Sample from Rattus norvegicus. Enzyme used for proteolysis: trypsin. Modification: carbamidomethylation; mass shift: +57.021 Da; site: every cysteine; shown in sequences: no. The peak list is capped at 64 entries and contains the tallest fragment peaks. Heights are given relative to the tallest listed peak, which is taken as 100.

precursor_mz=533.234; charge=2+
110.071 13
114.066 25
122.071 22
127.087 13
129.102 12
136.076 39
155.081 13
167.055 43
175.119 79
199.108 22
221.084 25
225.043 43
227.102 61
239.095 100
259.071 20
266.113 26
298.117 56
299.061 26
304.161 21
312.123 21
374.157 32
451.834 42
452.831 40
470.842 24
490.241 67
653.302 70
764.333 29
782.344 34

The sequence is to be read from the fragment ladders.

Precursor m/z 533.234 at 2+ works out to 1064.453 Da neutral mass.

y fragments, read from the C-terminus, starting with one water and one proton (19.018):
y1 175.119: +156.101 = R
y2 304.161: +129.042 = E
y3 490.241: +186.080 = W
y4 653.302: +163.061 = Y
y5 782.344: +129.042 = E
Interval from the last y ion to the full peptide (MH+): 283.12 = perhaps P + W (order unknown)

Reading, N- to C-terminus: (283.12 Da)EYWER (unresolved stretches are given as masses).

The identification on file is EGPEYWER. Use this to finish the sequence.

- EGP: calculated 283.117, observed 283.12
Its calculated mass is 1064.456 Da, and the precursor gives 1064.453.

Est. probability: 0.99
Assigned peaks: 136.076 Imm-Y, 175.119 y1, 266.113 b3-H2O, 304.161 y2, 490.241 y3, 653.302 y4, 764.333 y5-H2O, 782.344 y5